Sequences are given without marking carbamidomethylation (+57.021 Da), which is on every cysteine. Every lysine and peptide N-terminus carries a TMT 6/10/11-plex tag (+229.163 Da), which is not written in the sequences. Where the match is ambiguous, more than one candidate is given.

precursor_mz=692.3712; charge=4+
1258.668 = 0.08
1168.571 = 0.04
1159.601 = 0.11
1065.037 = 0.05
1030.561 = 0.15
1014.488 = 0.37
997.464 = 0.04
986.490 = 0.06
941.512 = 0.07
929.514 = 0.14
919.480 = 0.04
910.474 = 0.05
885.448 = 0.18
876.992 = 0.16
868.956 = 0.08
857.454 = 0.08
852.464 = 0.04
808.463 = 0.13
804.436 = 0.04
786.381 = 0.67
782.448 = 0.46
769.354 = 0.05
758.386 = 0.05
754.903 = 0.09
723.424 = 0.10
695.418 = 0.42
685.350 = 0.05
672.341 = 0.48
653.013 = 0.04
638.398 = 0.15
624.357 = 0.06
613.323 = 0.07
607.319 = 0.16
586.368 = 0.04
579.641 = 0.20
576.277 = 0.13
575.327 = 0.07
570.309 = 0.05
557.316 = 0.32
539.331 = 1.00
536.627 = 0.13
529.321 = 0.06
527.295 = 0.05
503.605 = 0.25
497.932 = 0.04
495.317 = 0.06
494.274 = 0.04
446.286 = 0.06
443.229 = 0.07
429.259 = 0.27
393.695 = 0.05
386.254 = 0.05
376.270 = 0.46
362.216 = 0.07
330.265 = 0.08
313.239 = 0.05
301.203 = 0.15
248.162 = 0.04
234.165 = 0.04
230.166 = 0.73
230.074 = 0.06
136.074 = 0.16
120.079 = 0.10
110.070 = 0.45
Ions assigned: 110.070 immonium H | 120.079 immonium F | 136.074 immonium Y | 230.074 internal-N(deam)N | 230.166 tag ion | 301.203 b1 | 376.270 y1 | 429.259 b2 | 495.317 internal-HK | 503.605 b9^3+ | 529.321 a3 | 536.627 b10^3+ | 539.331 y2 | 557.316 b3 | 576.277 b8^2+ | 579.641 b11^3+ | 586.368 internal-KVE | 613.323 b12^3+ | 624.357 internal-EHK | 638.398 y3 | 672.341 b4 | 695.418 y4 | 723.424 internal-VEHK | 754.903 b9^2+ | 758.386 a5 | 769.354 b5-NH3 | 782.448 y5 | 786.381 b5 | 804.436 b10^2+ | 808.463 y10^2+ | 857.454 a6 | 868.956 b11^2+ | 876.992 y11^2+ | 885.448 b6 | 910.474 b12-H2O^2+ | 919.480 b12^2+ | 929.514 y6 | 941.512 y12^2+ | 986.490 a7 | 997.464 b7-NH3 | 1014.488 b7 | 1030.561 y7 | 1065.037 b15^2+ | 1159.601 y8 | 1258.668 y9
Peptide: AQQN(deam)NVEHKVETFSGVYK
Match probability: 98%
Mods: deamidation on N4
Calculated monoisotopic mass: 2765.4957 Da
Precursor mass error: -14.4 ppm
Backbone bonds with an ion: 17 of 17
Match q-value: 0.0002
Protein: Small ribosomal subunit protein eS7 (Rps7, P62082)
Organism: Mus musculus

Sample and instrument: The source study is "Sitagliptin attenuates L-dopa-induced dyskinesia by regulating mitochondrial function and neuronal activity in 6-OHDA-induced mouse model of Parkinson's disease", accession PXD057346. Source organism: Mus musculus. Sample conditions: run type: fraction series; material: striatum; mixed conditions: vehicle + L-dopa and sitagliptin + L-dopa; fraction: fraction 01. The proteins underwent trypsin digestion. Tandem mass spectra were obtained on Orbitrap Exploris 240 by means of HCD fragmentation.